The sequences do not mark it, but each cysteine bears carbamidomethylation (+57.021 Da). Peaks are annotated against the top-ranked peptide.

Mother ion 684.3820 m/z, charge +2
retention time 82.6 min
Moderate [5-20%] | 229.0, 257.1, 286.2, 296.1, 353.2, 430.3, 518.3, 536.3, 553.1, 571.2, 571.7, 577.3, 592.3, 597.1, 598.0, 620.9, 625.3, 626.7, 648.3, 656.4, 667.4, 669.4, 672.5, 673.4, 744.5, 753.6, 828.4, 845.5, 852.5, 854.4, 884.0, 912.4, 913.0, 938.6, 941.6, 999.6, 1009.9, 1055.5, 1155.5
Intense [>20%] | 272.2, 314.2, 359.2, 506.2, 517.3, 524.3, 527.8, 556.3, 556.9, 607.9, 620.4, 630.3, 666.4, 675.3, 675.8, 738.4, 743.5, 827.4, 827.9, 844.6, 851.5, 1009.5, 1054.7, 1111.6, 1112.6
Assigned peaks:
- 359.2: y3
- 1054.7: y10
- 517.3: y5
- 630.3: y6
- 844.6: y8
- 675.3: prec-H2O++
- 1111.6: y11
- 620.4: y13++
- 1112.6: y11 isotope
- 743.5: y7
- 314.2: b5
- 272.2: y2
- 527.8: y10++
- 738.4: b9
- 524.3: b7
- 851.5: b10
- 1009.5: b12
- 556.3: y11++
- 430.3: y4
- 1055.5: y10 isotope
- 845.5: y8 isotope
- 286.2: a5
- 518.3: y5 isotope
- 625.3: b8
- 257.1: b4
- 296.1: b5-H2O
- 744.5: y7 isotope
- 852.5: b10 isotope
- 938.6: b11
Suggested sequence: GAGAGPITLLSASPR
Match confidence: firm
Also possible: none
PTMs: none
Monoisotopic mass: 1366.7569 Da
Mass error: -5.4 ppm
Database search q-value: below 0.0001
Measured neutral mass: 1366.749 Da
Residues the ladder does not order: G1-A2, G3-A4, P6-I7, P14-R15

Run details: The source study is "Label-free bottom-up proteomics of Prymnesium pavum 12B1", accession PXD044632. The sample was obtained from Prymnesium parvum. Conditions of this sample: strain: 12B1; material: lyophilized cell pellet; extract: tryptic peptides (urea/SDS lysate). Protein digestion was performed with trypsin. Instrument used: Orbitrap Fusion. Fragmentation used: CID. The fragment scans are low resolution (about ±0.5 m/z).